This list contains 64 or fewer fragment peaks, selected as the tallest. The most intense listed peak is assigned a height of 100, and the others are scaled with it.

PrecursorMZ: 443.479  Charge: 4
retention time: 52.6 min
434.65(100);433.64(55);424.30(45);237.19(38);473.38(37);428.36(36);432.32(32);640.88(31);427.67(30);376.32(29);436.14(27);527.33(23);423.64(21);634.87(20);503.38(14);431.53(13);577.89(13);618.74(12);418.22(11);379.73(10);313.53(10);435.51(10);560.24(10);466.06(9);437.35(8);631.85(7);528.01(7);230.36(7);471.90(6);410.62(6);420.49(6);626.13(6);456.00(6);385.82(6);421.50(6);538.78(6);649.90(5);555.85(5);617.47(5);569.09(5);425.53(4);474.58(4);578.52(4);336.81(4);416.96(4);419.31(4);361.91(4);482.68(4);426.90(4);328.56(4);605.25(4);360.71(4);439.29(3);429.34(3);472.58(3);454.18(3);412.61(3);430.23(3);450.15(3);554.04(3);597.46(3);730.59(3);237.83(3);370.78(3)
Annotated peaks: 237.19 y2++, 376.32 y1, 432.32 b2, 436.14 b6++, 473.38 y2, 474.58 y2 isotope, 503.38 b3, 527.33 y8++, 577.89 y9++ or b9++, 634.87 y10++, 640.88 b11-H2O++
Top hit: [TMT6plex]-SDANTDLIGGSPK[TMT6plex], carrying a calcium ion in place of two protons (+37.947 Da) at an undetermined site
Confidence: fairly confident, 90%
Protein: Monocarboxylate transporter 1 (Slc16a1, P53986); Location: 220-232; Precursor neutral mass: 1769.887 Da

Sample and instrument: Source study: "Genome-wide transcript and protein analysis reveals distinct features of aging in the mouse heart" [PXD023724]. The sample derives from Mus musculus. Sample details: strain: Diversity Outbred; material: heart; mixed in run: 10 mice of ages 6, 12 and 18 months, both sexes. The enzyme used for digestion was trypsin. How were the spectra acquired? On Orbitrap Fusion, using CID. Expect fragment mass errors of up to 0.5 m/z.